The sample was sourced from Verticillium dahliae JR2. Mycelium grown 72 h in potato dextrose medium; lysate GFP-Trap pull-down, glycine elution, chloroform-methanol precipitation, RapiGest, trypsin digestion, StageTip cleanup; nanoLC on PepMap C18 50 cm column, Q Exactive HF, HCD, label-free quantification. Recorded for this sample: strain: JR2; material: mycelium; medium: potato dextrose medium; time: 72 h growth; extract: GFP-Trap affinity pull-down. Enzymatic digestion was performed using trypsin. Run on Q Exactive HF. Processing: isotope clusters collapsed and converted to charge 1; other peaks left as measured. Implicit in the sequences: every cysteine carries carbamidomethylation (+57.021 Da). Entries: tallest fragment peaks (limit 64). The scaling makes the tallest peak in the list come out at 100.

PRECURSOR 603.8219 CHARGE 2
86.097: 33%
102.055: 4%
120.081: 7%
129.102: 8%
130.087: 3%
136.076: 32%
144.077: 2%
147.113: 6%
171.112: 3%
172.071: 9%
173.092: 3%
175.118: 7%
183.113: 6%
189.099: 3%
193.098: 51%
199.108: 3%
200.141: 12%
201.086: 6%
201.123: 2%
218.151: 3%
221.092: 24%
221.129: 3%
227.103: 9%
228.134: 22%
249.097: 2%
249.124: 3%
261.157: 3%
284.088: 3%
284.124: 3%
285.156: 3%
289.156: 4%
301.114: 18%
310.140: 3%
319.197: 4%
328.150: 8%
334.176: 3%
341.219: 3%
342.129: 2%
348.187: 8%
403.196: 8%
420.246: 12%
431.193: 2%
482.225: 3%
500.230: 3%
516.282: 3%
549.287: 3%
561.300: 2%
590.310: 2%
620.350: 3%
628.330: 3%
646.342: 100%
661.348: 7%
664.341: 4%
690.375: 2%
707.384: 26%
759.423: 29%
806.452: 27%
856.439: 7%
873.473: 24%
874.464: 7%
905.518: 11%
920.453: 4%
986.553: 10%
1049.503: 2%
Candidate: GYLNLPETTAK [99%]
PTMs: none
Formula: C54H87N13O18
Calculated mass: 1205.6292 Da
Error: +0.0 ppm
Bonds covered: 9 of 10
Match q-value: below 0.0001
Observed mass: 1205.629 Da
Fragment ions: 86.097 (L/I immonium), 102.055 (E immonium), 129.102 (y1-H2O), 130.087 (y1-NH3), 136.076 (Y immonium), 147.113 (y1), 173.092 (int. TA), 193.098 (a2), 199.108 (int. PE-CO), 200.141 (y2-H2O), 201.123 (y2-NH3), 218.151 (y2), 221.092 (b2), 227.103 (int. PE), 228.134 (int. LN), 310.140 (int. PET-H2O), 319.197 (y3), 328.150 (int. PET), 334.176 (b3), 341.219 (int. LNL), 420.246 (y4), 431.193 (b4-NH3), 549.287 (y5), 561.300 (b5), 628.330 (y6-H2O), 646.342 (y6), 759.423 (y7), 856.439 (y8-NH3), 873.473 (y8), 986.553 (y9)